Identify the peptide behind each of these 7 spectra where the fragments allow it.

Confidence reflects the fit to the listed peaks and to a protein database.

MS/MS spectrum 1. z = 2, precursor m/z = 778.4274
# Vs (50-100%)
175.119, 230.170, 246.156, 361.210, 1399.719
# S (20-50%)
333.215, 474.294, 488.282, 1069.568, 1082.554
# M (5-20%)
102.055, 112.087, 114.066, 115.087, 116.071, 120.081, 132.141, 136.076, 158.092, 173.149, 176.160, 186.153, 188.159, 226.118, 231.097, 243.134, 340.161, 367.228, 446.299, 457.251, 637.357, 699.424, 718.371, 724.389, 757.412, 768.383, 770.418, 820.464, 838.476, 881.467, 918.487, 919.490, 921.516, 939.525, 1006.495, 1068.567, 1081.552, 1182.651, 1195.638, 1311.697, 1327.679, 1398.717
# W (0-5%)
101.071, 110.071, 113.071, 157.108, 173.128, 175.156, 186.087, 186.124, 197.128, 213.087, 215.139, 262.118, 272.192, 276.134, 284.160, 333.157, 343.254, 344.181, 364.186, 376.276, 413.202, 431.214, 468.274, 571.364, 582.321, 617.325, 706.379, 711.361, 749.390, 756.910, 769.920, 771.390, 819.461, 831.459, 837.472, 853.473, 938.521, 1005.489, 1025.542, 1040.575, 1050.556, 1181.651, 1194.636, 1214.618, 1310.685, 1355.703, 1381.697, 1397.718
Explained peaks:
mz,ion
102.055,E immonium
112.087,R-NH3 immonium
136.076,Y immonium
157.108,y1-H2O
158.092,y1-NH3
175.119,y1
230.170,cleaved tag
246.156,y2
333.215,a1
344.181,int. ITE
361.210,b1
364.186,int. IYS
431.214,int. SITE
446.299,a2
474.294,b2
488.282,y4
617.325,y5
637.357,b3
706.379,b4-H2O
718.371,y6
724.389,b4
819.461,b5-H2O
820.464,b5-H2O isotope
831.459,y7
837.472,b5
838.476,b5 isotope
918.487,y8
919.490,y8 isotope
938.521,b6
939.525,b6 isotope
1081.552,y9
1082.554,y9 isotope
1194.636,y10
1195.638,y10 isotope
Suggested sequence: (tmt)-MIYSITEIEAR as its M+1 isotope
Confidence: near certain
Monoisotopic mass: 1553.8326 Da; Share of listed intensity explained: 58%

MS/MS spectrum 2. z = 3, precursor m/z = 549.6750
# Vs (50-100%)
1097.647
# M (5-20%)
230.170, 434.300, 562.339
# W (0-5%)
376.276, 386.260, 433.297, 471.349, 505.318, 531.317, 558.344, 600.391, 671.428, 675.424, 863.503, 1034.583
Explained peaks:
mz,ion
230.170,cleaved tag
376.276,y1
471.349,b2
505.318,y2
562.339,y3
600.391,b3
671.428,b4
675.424,y4
863.503,y6
Suggested sequence: IK(tmt)EAISTIGEK(tmt)
Confidence: near certain
Monoisotopic mass: 1646.0020 Da; Precursor mass error: +0.7 ppm; Share of listed intensity explained: 19%

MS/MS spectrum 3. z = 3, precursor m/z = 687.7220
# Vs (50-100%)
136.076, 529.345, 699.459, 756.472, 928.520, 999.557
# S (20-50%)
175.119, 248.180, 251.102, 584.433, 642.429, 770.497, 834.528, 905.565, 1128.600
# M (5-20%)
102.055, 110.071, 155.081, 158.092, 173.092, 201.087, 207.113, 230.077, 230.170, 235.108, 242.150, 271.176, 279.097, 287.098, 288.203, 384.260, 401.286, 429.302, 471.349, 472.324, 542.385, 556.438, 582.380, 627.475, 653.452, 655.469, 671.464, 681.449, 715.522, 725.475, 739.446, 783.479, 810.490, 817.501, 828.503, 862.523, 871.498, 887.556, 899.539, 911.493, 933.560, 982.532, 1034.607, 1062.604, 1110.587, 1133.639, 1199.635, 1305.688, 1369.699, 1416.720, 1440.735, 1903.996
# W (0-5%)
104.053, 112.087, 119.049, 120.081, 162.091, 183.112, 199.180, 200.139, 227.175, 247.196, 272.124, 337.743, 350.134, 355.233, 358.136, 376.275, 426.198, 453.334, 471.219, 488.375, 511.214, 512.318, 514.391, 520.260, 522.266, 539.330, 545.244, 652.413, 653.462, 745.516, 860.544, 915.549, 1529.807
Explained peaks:
mz,ion
102.055,E immonium
112.087,R-NH3 immonium
136.076,Y immonium
158.092,y1-NH3
173.092,int. AE-CO
175.119,y1
201.087,int. AE
207.113,int. YA-CO
227.175,b2-H2O++
230.077,int. DN
230.170,cleaved tag
235.108,int. YA
242.150,int. IGA
251.102,int. DY-CO
271.176,y2-NH3
272.124,int. AEA
279.097,int. DY
287.098,int. GDN
288.203,y2
350.134,int. DYA
355.233,int. IGAL
358.136,int. AGDN
384.260,y3-NH3
401.286,y3
453.334,b2-H2O
471.349,b2
472.324,y4
512.318,y5-NH3
529.345,y5
556.438,a3
584.433,b3
642.429,y6
671.464,a4
681.449,b4-H2O
699.459,b4
739.446,y7-NH3
756.472,y7
834.528,a5
862.523,b5
871.498,y8
905.565,a6
911.493,y9-NH3
915.549,b6-H2O
928.520,y9
933.560,b6
982.532,y10-NH3
999.557,y10
1034.607,a7
1062.604,b7
1110.587,y11-H2O
1128.600,y11
1133.639,b8
1199.635,y12
1305.688,b10
Suggested sequence: K(tmt)LLDYAEAGDNIGALLR
Confidence: very likely
Next best: (tmt)-KLLDYAEAGDNIGALLR, long shot
Monoisotopic mass: 2060.1469 Da; Precursor mass error: -1.3 ppm; Share of listed intensity explained: 77%

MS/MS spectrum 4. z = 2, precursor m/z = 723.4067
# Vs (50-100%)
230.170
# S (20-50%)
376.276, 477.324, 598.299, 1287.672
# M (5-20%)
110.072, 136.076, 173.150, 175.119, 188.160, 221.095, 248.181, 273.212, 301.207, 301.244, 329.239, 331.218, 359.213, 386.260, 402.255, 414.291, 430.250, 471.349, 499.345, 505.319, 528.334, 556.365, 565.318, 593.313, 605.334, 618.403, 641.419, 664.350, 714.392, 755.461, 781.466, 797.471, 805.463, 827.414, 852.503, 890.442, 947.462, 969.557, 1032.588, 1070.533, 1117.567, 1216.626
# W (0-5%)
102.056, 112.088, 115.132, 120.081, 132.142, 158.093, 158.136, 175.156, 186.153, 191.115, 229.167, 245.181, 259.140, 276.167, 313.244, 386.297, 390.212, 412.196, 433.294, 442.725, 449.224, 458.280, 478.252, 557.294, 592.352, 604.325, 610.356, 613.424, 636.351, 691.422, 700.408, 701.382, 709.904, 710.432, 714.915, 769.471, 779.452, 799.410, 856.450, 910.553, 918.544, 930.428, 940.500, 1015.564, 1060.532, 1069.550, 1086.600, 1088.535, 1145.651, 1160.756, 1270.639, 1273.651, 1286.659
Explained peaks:
mz,ion
102.056,E immonium
136.076,Y immonium
230.170,cleaved tag
331.218,a1
359.213,b1
376.276,y1
402.255,a2
430.250,b2
505.319,y2
565.318,a3
593.313,b3
618.403,y3
664.350,b4
714.392,precursor-NH3++
781.466,y4
827.414,b5
852.503,y5
940.500,b6
1015.564,y6
1069.550,b7
1086.600,y7
Suggested sequence: (tmt)-EAYAYLEK(tmt) as its M+1 isotope
Confidence: near certain
Monoisotopic mass: 1443.8015 Da; Share of listed intensity explained: 38%

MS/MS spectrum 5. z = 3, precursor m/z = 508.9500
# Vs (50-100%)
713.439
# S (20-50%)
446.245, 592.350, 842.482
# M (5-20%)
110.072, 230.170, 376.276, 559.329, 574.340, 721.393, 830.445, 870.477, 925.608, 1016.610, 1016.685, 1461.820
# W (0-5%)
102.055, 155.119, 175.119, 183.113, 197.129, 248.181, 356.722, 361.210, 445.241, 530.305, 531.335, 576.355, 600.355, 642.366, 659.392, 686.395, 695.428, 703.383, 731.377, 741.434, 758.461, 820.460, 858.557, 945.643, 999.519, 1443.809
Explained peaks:
mz,ion
110.072,H immonium
175.119,y1
230.170,cleaved tag
530.305,y6
600.355,b4
686.395,y8
820.460,b6-H2O
Suggested sequence: (tmt)-AAIDTHGVGAGAVR as its M+1 isotope
Confidence: toss-up

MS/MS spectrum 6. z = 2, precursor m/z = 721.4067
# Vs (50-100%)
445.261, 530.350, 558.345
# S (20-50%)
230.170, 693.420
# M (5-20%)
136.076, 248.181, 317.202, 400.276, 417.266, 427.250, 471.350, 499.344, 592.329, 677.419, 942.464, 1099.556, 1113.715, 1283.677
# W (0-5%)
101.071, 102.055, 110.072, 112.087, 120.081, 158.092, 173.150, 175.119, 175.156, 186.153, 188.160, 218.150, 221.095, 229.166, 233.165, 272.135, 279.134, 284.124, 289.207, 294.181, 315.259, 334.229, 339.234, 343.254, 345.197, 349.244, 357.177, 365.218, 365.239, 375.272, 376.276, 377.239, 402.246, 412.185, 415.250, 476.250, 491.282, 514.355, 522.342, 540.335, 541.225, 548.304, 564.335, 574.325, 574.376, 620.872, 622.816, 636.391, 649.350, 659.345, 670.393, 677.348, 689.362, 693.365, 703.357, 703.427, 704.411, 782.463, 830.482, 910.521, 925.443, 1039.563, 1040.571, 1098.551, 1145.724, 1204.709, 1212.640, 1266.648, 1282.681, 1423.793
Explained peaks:
mz,ion
101.071,Q immonium
102.055,E immonium
112.087,R-NH3 immonium
158.092,y1-NH3
175.119,y1
230.170,cleaved tag
272.135,y3-NH3
315.259,a1
343.254,b1
400.276,b2
402.246,y4
471.350,a3
499.344,b3
659.345,y6
782.463,b6
910.521,b7
925.443,y9-NH3
942.464,y9
1039.563,b8
1040.571,b8 isotope
1098.551,y11
1099.556,y11 isotope
Suggested sequence: (tmt)-IGVPGEQELGGR as its M+1 isotope
Confidence: toss-up
Next best: (tmt)-LGVPGEQELGGR as its M+1 isotope, toss-up

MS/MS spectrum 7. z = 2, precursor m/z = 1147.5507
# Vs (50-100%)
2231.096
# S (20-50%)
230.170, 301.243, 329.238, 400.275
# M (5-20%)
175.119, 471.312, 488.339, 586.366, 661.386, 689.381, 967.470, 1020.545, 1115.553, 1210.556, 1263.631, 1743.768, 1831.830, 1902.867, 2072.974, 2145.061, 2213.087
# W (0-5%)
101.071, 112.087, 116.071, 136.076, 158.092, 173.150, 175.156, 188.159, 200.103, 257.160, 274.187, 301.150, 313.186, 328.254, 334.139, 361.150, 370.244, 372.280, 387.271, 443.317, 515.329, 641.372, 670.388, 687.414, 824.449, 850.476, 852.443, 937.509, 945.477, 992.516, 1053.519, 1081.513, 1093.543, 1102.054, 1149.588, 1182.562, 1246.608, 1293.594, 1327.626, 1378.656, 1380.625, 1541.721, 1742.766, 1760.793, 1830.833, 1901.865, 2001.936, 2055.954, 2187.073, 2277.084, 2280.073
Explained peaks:
mz,ion
101.071,Q immonium
112.087,R-NH3 immonium
136.076,Y immonium
158.092,y1-NH3
175.119,y1
230.170,cleaved tag
257.160,y2-NH3
274.187,y2
301.150,int. TAQ
301.243,a1
313.186,int. AQL
329.238,b1
361.150,int. AAW(diox)
370.244,y3-NH3
372.280,a2
387.271,y3
400.275,b2
443.317,a3
471.312,b3
515.329,y4
586.366,y5
661.386,a4
670.388,y6-NH3
687.414,y6
689.381,b4
824.449,a5
850.476,y7
852.443,b5
937.509,y8
967.470,b6
1020.545,y9-CH4SO
1053.519,a7
1081.513,b7
1115.553,precursor-CH4SO++
1149.588,y10-CH4SO
1182.562,a8
1210.556,b8
1263.631,y11-CH4SO
1293.594,b9-CH4SO
1327.626,y11
1378.656,y12-CH4SO
1380.625,b10-CH4SO
1541.721,y13-CH4SO
1830.833,y15-CH4SO
1901.865,y16-CH4SO
Suggested sequence: (tmt)-VAAW(diox)YDNEM(ox)SYTAQLVR
Confidence: very likely
Monoisotopic mass: 2293.0888 Da; Precursor mass error: -0.8 ppm; Share of listed intensity explained: 59%

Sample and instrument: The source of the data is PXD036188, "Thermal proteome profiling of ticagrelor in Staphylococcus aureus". Sample species: Staphylococcus aureus. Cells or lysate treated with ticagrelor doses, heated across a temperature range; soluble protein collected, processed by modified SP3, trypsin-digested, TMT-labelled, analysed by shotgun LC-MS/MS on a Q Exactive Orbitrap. The proteins were cleaved with trypsin. MS instrument: Q Exactive.